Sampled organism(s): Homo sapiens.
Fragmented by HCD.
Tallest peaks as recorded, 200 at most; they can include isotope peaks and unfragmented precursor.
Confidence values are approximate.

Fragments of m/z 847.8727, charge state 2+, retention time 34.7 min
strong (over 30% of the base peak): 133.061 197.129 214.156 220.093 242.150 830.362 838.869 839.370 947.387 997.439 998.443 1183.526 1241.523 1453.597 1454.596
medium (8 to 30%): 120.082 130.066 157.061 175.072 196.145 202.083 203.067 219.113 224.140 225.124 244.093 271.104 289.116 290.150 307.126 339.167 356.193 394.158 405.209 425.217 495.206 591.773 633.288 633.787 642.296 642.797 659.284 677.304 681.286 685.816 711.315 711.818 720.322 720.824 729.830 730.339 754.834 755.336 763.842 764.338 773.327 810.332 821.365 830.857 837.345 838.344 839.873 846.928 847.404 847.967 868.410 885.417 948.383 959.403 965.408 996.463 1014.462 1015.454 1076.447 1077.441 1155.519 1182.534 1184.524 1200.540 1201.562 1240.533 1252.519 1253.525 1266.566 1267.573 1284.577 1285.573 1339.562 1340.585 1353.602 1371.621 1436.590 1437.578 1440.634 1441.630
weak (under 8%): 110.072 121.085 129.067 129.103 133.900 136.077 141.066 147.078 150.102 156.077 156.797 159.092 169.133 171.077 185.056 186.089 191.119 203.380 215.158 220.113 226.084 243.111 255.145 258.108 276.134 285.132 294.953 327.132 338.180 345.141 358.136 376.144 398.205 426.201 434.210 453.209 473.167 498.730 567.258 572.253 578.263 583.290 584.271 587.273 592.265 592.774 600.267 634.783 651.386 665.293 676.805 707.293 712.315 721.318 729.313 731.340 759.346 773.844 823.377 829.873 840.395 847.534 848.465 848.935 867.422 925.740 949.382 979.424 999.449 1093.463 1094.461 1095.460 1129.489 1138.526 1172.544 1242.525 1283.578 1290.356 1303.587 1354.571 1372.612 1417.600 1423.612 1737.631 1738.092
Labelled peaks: 133.06 [y1 +N]; 220.09 [y2 +S]; 307.13 [y3 +S]; 394.16 [y4 +S]; 495.21 [y5 +T]; 681.29 [y6 +W]; 810.33 [y7 +E]; 947.39 [y8 +H]; 1094.46 [y9 +F]; 1252.52 [y11 +GT]; 1339.56 [y12 +S]; 1453.60 [y13 +N]; 242.15 [b2 +QL]; 356.19 [b3 +N]; 885.42 [b8]; 1014.46 [b9 +E]; 1200.54 [b10 +W]; 202.08 [y2-H2O]; 203.07 [y2-NH3]; 289.12 [y3-H2O]; 376.14 [y4-H2O]; 1076.45 [y9-H2O]; 224.14 [b2-H2O]; 225.12 [b2-NH3]; 338.18 [b3-H2O]; 339.17 [b3-NH3]; 425.22 [b4-H2O]; 426.20 [b4-NH3]; 583.29 [b6-H2O]; 584.27 [b6-NH3]; 867.42 [b8-H2O]; 434.21 [b8-H2O 2+]; 996.46 [b9-H2O]; 997.44 [b9-NH3]; 498.73 [b9-H2O 2+]; 1182.53 [b10-H2O]; 1183.53 [b10-NH3]; 591.77 [b10-H2O 2+]; 592.27 [b10-NH3 2+]; 1283.58 [b11-H2O]; 1284.58 [b11-NH3]; 642.30 [b11-H2O 2+]; 685.82 [b12-H2O 2+]; 773.33 [b14-NH3 2+]; 214.16 [a2]; 1172.54 [a10]; 838.87 [precursor-H2O 2+]; 147.08 [internal SS-CO]; 157.06 [internal SS-H2O]; 175.07 [internal SS]; 110.07 [imm(H)]; 120.08 [imm(F)]; 159.09 [imm(W)]; 121.09 [imm(F) isotope]; 215.16 [a2 isotope]; 839.37 [precursor-H2O 2+ isotope]; 839.87 [precursor-H2O 2+ 2nd isotope]; 948.38 [y8 isotope]; 949.38 [y8 2nd isotope]; 998.44 [b9-NH3 isotope]; 999.45 [b9-NH3 2nd isotope]; 1077.44 [y9-H2O isotope]; 1095.46 [y9 isotope]; 1184.52 [b10-NH3 isotope]; 1253.53 [y11 isotope]; 1285.57 [b11-NH3 isotope]; 1454.60 [y13 isotope]
What it could be:
1. QLNSGTFHEWTSSSN | 99%
Calculated mass: 1693.7332 Da
Species: Homo sapiens